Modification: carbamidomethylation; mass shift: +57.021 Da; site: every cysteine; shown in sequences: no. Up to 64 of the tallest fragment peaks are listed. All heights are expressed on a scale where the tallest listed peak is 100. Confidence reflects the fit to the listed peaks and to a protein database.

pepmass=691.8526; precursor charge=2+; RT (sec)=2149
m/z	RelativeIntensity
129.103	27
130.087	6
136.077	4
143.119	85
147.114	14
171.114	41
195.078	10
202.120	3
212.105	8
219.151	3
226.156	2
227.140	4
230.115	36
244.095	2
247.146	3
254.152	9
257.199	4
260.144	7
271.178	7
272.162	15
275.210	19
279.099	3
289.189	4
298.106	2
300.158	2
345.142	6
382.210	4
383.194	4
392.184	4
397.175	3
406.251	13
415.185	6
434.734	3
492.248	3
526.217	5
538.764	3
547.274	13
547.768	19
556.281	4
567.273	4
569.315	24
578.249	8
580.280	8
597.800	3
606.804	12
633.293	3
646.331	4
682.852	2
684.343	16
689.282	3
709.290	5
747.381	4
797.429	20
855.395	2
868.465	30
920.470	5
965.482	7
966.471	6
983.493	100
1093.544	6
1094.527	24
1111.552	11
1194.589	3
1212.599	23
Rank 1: GITQN(+0.98)ALDYMKK
Reliability: almost certain
PTMs: deamidation on N5; Molecular formula: C60H99N15O20S; Matched intensity: 88%; Precursor neutral mass: 1381.691 Da; Order not shown by the fragments: G1-I2
Peak assignments: 983.493 y8 | 143.119 a2 | 171.114 b2 | 230.115 TQ internal | 868.465 y7 | 129.103 y1-H2O | 1094.527 y9-NH3 | 569.315 y4 | 1212.599 y10 | 797.429 y6 | 275.210 y2 | 547.768 y9-NH3++ | 684.343 y5 | 272.162 b3 | 147.114 y1 | 547.274 y9-H2O++ | 406.251 y3 | 606.804 y10++ | 1111.552 y9 | 254.152 b3-H2O | 212.105 TQ-H2O internal | 260.144 MK internal | 965.482 y8-H2O | 345.142 TQN(+0.98) internal | 415.185 N(+0.98)ALD internal | 966.471 y8-NH3 | 130.087 y1-NH3 | 1093.544 y9-H2O | 392.184 LDY internal | 257.199 y2-H2O | 383.194 b4-NH3 | 136.077 imm Y | 556.281 y9++ | 382.210 b4-H2O | 597.800 y10-H2O++ | 202.120 TQ-CO internal | 279.099 DY internal | 492.248 y8++ | 434.734 y7++ | 1194.589 y10-H2O | 244.095 QN(+0.98) internal | 300.158 N(+0.98)AL internal | 682.852 precursor-H2O++

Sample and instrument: Digested with trypsin. Instrument = Orbitrap Exploris 480; fragmentation = HCD.